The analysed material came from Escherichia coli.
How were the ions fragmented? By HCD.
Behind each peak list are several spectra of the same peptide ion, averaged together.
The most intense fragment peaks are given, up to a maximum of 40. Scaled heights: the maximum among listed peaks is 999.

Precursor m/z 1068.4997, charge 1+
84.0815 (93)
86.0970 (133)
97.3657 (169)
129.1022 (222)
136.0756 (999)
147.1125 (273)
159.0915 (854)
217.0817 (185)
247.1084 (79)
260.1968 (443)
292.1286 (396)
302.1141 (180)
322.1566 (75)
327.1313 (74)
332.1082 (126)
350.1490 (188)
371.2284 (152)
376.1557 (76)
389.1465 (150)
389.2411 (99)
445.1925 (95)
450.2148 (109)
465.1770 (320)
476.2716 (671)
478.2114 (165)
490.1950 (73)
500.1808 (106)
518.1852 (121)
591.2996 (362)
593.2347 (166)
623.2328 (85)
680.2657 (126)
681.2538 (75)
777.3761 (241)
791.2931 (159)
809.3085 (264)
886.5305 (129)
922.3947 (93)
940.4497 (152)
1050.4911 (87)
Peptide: GAYWDSEIK
Chance of being right: 99%
Modifications: none; Share of listed intensity explained: 90%; Protein's organism: Escherichia coli; Residues whose order the peaks leave open: G1-A2
Assigned peaks:
imm. K-NH3: 84.0815
imm. L/I: 86.0970
y1-H2O: 129.1022
imm. Y: 136.0756
y1: 147.1125
imm. W: 159.0915
internal SE: 217.0817
y2: 260.1968
b3: 292.1286
internal WD: 302.1141
internal YW-CO: 322.1566
internal DSE: 332.1082
internal YW: 350.1490
y3-H2O: 371.2284
internal WDS: 389.1465
y3: 389.2411
internal DSEI: 445.1925
a4: 450.2148
internal YWD: 465.1770
y4: 476.2716
b4: 478.2114
internal WDSE: 518.1852
y5: 591.2996
b5: 593.2347
b6: 680.2657
y6: 777.3761
b7-H2O: 791.2931
b7: 809.3085
b8: 922.3947
y7: 940.4497
precursor-H2O: 1050.4911